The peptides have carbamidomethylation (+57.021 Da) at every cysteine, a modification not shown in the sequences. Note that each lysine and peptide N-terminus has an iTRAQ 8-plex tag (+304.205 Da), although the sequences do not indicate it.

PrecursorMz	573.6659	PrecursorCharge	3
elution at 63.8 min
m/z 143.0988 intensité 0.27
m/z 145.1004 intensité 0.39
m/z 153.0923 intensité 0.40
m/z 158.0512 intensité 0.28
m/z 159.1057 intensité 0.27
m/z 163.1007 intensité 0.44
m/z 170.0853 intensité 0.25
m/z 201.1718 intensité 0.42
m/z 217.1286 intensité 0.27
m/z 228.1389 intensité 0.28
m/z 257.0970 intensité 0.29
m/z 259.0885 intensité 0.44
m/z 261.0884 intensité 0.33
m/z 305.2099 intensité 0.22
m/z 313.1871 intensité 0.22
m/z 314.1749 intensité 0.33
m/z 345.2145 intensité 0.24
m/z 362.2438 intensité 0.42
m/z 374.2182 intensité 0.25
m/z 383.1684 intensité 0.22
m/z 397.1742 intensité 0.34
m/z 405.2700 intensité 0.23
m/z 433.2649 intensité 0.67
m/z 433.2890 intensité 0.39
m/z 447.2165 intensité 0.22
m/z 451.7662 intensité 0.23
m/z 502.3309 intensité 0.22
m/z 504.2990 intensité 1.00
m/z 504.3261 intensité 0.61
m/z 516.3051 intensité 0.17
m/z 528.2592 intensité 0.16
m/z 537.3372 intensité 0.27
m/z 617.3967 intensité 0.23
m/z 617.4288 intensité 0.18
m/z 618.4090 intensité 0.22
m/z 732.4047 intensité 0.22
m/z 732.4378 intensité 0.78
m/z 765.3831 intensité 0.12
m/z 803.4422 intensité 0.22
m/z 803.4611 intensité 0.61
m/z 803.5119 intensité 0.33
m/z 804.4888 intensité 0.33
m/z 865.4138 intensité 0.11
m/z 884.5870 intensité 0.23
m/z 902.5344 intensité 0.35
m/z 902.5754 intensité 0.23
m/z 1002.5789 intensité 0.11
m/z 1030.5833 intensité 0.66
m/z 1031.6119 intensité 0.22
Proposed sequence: GAALN[Deamidated]AVQIAEMLL 0.95
PTMs: deamidation on N5 | Chemical formula: C69[13C]7H131N18[15N]O23S | Theoretical neutral mass: 1717.9591 Da | Precursor error: +9.7 ppm | Measured neutral mass: 1717.976 Da | Stretches of unproven order: G1-A2, I9-L14
Fragment assignments: b3 504.2990, b2 433.2649, b8 1030.5833, b6 803.4611, b7 902.5344, b4 617.3967, a2 405.2700, tag ion 305.2099, int. QIA 313.1871, b5 732.4047

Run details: The sample was obtained from Arachis hypogaea. Conditions of this sample: run type: fraction series; material: shell; extract: high-pH reversed-phase peptide fraction; itraq channels: mixed treatment conditions. Proteins were cut into peptides with trypsin. Data were collected on TripleTOF 5600.